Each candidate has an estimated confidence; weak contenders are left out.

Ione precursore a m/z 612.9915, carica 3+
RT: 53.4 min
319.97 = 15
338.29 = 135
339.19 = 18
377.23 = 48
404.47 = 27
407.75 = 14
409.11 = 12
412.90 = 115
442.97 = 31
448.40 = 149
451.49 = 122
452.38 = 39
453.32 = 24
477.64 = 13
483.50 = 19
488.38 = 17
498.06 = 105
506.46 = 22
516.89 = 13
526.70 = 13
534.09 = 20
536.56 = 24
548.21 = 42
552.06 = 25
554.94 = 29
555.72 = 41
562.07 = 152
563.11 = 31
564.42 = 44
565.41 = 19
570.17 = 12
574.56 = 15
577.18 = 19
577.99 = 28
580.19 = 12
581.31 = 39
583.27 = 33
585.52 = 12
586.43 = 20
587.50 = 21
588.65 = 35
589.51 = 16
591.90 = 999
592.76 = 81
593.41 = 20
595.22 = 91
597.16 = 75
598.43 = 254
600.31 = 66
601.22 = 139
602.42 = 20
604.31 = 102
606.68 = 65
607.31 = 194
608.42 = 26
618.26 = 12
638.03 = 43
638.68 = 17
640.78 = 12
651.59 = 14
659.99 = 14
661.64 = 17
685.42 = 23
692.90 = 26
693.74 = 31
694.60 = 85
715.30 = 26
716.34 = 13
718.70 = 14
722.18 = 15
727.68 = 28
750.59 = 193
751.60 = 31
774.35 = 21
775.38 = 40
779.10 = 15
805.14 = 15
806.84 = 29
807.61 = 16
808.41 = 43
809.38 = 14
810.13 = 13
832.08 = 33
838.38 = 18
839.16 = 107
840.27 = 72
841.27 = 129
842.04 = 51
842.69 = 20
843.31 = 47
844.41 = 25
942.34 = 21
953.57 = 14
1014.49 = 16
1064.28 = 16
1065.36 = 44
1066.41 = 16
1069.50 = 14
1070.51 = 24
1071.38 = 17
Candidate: [+304.2071]-VPHN[+0.9840]AAVQVYDYR
Reliability: 0.95
Modified residues: a TMTpro tag on the N-terminus and deamidation on N4 | Molecular formula: C77[13C]7H126N20[15N]2O24 | Matched intensity: 25% | Backbone bonds with an ion: 8 of 12 | Organism: Homo sapiens | Neutral mass: 1835.953 Da | Order not fixed by the main ion series: V1-H3, N4-A5, V9-Y10
Annotation: precursor-H2O(3+) = 607.31; b_11(2+) = 750.59; b_8(2+) = 562.07; b_6(2+) = 448.40; y_2 = 338.29; b_5(2+) = 412.90; b_7(2+) = 498.06; y_10(2+) = 600.31; y_6 = 843.31; b_12(2+) = 832.08; b_10(2+) = 692.90; y_5 = 715.30; y_6 iso1 = 844.41; y_7 = 942.34; y_5 iso1 = 716.34

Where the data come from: The analysed material came from Homo sapiens. Sample conditions: material: cultured cells; health: pancreatic ductal adenocarcinoma (KRAS mutant); extract: total peptides (global proteome); multiplexed conditions: SCH772984 1 uM vs vehicle (DMSO), 1 h and 24 h; fraction: 15. The sample was digested using trypsin. MS2 spectra: CID, acquired on Orbitrap Fusion Lumos. Fragments were measured at unit resolution, so match them within 0.5 m/z.